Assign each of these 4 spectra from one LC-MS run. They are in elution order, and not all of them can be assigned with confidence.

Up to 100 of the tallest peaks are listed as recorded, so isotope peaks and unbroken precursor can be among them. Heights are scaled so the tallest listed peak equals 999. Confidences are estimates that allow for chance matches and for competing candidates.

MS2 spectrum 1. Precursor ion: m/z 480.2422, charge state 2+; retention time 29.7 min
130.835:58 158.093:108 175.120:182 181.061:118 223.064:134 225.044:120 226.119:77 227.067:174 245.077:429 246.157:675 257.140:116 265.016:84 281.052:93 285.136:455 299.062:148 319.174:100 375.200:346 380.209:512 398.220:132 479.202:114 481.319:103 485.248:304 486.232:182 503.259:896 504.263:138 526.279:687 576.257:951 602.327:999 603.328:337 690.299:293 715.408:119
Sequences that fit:
#1 EDIVQEAR | 0.99
PTMs: none
Theoretical neutral mass: 958.4720 Da
Specificity: one end was not made by the enzyme
Stretches of unproven order: E1-D2
Fragment matches: 158.093 y1-NH3; 175.120 y1; 227.067 b2-H2O; 245.077 b2; 246.157 y2; 375.200 y3; 485.248 y4-H2O; 486.232 y4-NH3; 503.259 y4; 504.263 y4 isotope; 602.327 y5; 603.328 y5 isotope; 715.408 y6

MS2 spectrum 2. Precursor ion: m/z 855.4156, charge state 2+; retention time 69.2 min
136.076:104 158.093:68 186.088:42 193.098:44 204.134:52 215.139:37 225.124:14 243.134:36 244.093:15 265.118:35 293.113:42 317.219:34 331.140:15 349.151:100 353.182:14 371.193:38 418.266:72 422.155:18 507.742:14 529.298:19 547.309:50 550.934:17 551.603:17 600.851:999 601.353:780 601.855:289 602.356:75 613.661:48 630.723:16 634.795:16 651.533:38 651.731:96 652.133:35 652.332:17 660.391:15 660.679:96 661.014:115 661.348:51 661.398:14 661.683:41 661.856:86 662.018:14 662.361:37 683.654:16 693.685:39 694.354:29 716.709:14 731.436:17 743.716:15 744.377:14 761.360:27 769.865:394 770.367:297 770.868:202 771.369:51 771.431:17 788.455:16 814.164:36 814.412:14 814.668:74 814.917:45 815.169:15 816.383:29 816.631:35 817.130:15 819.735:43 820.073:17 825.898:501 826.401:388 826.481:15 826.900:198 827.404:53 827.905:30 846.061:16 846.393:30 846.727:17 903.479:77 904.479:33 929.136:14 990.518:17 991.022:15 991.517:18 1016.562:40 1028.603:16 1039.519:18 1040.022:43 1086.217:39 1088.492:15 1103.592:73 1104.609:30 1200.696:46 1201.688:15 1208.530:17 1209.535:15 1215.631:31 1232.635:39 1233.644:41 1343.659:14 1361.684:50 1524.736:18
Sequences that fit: not identified

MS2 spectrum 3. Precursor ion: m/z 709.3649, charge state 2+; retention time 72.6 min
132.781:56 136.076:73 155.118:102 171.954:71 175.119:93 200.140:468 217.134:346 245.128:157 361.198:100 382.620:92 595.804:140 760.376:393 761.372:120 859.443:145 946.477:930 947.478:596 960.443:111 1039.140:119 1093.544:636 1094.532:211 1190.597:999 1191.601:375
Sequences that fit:
#1 NLPFSVENK[+27.9949]WR | 0.85
PTMs: formylation on K9
Theoretical neutral mass: 1416.7150 Da
Stretches of unproven order: N1-L2, E7-K9
Fragment matches: 175.119 y1; 200.140 a2; 217.134 internal PF-CO; 245.128 internal PF; 361.198 y2; 595.804 y9++; 760.376 y5; 859.443 y6; 946.477 y7; 947.478 y7 isotope; 1093.544 y8; 1190.597 y9; 1191.601 y9 isotope

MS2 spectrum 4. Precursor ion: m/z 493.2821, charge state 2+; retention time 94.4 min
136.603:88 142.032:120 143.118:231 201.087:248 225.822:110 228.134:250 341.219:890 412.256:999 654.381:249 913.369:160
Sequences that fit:
#1 [+57.0215]-LGLALELEA | 0.75
Fragment matches: 143.118 a1; 201.087 y2-H2O; 228.134 b2; 341.219 b3; 412.256 b4; 654.381 b6

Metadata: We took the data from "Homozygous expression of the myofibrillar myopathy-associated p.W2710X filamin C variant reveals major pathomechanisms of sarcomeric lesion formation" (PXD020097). The sample originates from Mus musculus. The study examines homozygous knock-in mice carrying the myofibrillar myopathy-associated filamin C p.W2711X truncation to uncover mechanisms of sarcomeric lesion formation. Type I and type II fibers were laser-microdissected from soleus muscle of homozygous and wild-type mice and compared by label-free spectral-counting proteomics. Experimental condition: material: soleus muscle fiber sarcoplasm, laser-microdissected; extract: tryptic digest. Digestion was done with trypsin. Run on Q Exactive.